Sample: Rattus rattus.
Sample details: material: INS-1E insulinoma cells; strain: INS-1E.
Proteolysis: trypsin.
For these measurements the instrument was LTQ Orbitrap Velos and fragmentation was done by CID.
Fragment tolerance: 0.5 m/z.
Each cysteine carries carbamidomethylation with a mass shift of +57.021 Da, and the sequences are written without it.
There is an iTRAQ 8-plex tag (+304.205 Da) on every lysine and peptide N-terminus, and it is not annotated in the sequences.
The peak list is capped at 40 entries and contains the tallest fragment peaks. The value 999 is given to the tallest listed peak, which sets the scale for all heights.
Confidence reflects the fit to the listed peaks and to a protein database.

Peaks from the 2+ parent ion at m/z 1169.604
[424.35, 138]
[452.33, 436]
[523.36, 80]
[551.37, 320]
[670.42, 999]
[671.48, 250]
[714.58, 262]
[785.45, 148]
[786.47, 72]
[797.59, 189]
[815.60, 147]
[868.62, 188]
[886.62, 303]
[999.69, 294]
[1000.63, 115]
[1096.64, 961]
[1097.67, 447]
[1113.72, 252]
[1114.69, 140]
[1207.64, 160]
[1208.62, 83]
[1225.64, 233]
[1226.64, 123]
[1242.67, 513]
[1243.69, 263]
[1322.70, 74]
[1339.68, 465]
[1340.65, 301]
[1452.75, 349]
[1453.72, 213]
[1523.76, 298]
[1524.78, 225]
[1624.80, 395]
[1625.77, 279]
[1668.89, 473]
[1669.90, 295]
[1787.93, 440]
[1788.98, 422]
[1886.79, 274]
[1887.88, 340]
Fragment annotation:
  670.42 y5
  785.45 y6
  1096.64 y9
  1225.64 y10
  1339.68 y11
  1452.75 y12
  1523.76 y13
  1624.80 y14
  1787.93 y15
  1886.79 y16
  452.33 b1
  551.37 b2
  714.58 b3
  815.60 b4
  886.62 b5
  999.69 b6
  1113.72 b7
  1242.67 b8
  1668.89 b12
  1207.64 y10-H2O
  797.59 b4-H2O
  868.62 b5-H2O
  424.35 a1
  523.36 a2
  671.48 y5 isotope
  786.47 y6 isotope
  1000.63 b6 isotope
  1097.67 y9 isotope
  1114.69 b7 isotope
  1226.64 y10 isotope
  1243.69 b8 isotope
  1340.65 y11 isotope
  1453.72 y12 isotope
  1524.78 y13 isotope
  1625.77 y14 isotope
  1669.90 b12 isotope
  1788.98 y15 isotope
  1887.88 y16 isotope
Rank 1: FVYTALNEPTIDYGFQR [almost certain, 99%]
PTMs: only the fixed ones | Molecular formula: C102[13C]7H160N25[15N]O31 | Calculated mass: 2337.1948 Da | Matched intensity: 99% | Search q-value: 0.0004 | Measured neutral mass: 2337.193 Da | Order not fixed by the main ion series: P9-I11, Y13-R17